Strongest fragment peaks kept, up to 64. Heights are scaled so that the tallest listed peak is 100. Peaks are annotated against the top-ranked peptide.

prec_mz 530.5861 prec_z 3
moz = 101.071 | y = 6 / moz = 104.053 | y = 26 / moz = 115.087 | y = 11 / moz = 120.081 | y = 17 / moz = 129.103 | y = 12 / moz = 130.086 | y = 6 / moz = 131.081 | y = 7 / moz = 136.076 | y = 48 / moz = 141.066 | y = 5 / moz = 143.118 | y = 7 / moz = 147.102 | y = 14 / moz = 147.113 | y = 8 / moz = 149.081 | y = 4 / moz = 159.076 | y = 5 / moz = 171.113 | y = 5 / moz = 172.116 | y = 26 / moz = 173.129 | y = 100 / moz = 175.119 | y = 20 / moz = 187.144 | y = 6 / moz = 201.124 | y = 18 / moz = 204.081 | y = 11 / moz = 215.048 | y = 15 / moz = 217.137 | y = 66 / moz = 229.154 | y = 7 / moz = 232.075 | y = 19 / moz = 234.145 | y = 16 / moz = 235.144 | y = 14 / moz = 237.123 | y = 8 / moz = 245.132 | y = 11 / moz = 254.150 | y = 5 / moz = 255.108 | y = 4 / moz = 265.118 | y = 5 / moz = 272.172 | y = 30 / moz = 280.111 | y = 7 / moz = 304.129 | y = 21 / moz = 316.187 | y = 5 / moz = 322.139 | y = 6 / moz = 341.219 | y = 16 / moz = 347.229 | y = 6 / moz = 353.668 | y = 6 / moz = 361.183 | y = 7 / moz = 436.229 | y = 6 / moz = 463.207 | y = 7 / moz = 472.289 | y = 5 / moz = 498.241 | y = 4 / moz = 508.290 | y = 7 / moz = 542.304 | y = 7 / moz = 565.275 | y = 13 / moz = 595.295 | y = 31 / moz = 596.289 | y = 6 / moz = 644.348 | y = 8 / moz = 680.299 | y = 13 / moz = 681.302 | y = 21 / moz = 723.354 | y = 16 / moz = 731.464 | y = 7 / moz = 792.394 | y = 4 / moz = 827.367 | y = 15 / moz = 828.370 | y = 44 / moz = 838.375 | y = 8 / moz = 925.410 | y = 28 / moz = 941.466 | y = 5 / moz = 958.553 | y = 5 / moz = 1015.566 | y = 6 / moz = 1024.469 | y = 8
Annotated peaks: 101.071 is Imm-Q; 104.053 is Imm-M; 136.076 is Imm-Y; 175.119 is y1; 217.137 is a2; 245.132 is b2; 304.129 is internal GTY-H2O; 322.139 is internal GTY; 353.668 is y6-NH3++; 361.183 is y3; 463.207 is y8++; 498.241 is y4; 595.295 is y5; 723.354 is y6; 838.375 is y7; 925.410 is y8; 1024.469 is y9
Proposed sequence: MLGTYVSDQPHADR
How sure: confident
Molecular formula: C67H104N20O23S
Monoisotopic mass: 1588.7304 Da
Bond coverage: 9 of 13
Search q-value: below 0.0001
Measured neutral mass: 1588.736 Da

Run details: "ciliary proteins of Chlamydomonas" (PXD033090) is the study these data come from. The analysed material came from Chlamydomonas reinhardtii. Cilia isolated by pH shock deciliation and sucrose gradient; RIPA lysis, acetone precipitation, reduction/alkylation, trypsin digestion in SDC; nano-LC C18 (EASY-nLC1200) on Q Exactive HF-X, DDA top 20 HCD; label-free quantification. Experimental condition: strain: 21gr (CC-1690, mt+); genotype: wild type; material: cilia. Digest: trypsin. Precursors were fragmented using HCD.